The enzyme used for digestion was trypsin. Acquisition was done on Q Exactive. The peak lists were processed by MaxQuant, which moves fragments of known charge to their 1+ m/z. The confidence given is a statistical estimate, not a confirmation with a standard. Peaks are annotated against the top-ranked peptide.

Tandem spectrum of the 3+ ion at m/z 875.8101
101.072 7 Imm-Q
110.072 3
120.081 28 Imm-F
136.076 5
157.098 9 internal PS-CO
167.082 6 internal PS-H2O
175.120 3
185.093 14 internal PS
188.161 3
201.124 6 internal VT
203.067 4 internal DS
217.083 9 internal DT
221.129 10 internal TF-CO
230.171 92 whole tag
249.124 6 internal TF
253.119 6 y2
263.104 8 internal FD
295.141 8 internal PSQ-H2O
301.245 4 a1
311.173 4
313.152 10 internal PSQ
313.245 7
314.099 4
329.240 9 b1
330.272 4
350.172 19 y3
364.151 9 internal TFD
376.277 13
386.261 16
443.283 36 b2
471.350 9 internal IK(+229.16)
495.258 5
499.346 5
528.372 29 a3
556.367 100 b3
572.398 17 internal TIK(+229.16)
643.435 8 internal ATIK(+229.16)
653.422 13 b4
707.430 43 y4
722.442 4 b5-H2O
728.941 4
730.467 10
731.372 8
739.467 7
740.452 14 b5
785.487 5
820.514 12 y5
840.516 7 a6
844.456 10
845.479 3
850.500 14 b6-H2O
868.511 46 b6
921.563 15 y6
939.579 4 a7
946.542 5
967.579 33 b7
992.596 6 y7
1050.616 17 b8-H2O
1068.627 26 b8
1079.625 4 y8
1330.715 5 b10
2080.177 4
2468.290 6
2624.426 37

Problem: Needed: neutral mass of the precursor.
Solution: Neutral mass = 3 × (m/z − 1.00728) = 2624.408 Da.

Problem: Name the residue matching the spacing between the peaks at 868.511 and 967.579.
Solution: With a residue mass of 99.068, valine (V) matches the gap of 99.068.

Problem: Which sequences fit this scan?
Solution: (+229.16)-VNIPSQVTFDTDSATIK(+229.16)PSF
Confidence: 0.99

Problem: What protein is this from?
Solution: OmpA family protein (H16_A2944, Q0K7K1), residues 99 to 118.

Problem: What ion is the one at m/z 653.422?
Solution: m/z 653.422 is assigned as b4, that is, the first 4 residues (VNIP), charge 1+.

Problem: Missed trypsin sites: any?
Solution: No missed cleavages.

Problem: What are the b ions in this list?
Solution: b1, b2, b3, b4, b5, b6, b7, b8 and b10.